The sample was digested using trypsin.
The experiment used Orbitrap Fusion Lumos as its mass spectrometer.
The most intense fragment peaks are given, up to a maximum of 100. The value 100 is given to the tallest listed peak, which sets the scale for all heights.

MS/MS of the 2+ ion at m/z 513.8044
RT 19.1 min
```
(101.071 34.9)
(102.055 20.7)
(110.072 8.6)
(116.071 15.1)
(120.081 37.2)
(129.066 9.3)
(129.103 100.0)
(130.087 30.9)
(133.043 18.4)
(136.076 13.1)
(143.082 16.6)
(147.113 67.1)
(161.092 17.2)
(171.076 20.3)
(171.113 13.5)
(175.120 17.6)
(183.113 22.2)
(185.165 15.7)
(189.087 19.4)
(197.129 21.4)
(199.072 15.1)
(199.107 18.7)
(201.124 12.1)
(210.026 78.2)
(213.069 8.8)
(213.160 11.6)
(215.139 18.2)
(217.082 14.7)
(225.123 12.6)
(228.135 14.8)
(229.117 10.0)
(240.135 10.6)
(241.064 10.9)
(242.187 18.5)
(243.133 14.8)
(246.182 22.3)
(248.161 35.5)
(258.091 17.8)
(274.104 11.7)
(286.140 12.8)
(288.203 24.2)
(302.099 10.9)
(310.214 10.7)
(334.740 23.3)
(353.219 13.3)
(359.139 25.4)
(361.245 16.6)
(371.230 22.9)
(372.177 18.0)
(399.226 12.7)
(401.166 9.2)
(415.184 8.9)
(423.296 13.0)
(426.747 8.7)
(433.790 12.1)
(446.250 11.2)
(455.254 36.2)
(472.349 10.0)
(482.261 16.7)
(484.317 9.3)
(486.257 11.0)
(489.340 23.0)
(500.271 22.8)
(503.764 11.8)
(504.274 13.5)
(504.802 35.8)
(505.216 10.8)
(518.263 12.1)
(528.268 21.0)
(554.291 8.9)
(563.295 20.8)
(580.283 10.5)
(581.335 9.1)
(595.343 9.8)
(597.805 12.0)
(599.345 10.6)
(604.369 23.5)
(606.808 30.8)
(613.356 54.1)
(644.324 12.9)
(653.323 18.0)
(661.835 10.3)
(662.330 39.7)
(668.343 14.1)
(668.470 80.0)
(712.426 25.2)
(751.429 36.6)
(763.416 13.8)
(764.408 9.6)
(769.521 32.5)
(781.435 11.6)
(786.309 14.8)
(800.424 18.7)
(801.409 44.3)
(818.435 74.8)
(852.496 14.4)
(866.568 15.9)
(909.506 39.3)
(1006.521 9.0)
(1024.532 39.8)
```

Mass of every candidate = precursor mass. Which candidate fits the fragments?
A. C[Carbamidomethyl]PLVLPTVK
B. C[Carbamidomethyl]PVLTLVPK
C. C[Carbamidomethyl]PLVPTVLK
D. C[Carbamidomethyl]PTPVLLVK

The answer is D, C[Carbamidomethyl]PTPVLLVK. Matched ions (b and y): 7 for A, 5 for B, 6 for C and 12 for D.

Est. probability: 99%
What each peak is:
y1-H2O	129.10
y1-NH3	130.09
a1	133.04
y1	147.11
y2	246.18
b2	258.09
internal PVL	310.21
y6++	334.74
b3	359.14
internal PVLL	423.30
y8++	433.79
y4	472.35
parent-H2O++	504.80
b6	668.34
y6	668.47
b7-H2O	763.42
y7	769.52
b7	781.44
y8	866.57
Likely co-fragmented peptide: LKELEVQSTDGTFDKLTK [z=4] - b2 242.19, y2 248.16, y3 361.25, b3 371.23, b4 484.32, y4 489.34, y5 604.37, b5 613.36, b6 712.43, y8 909.51, y9 1024.53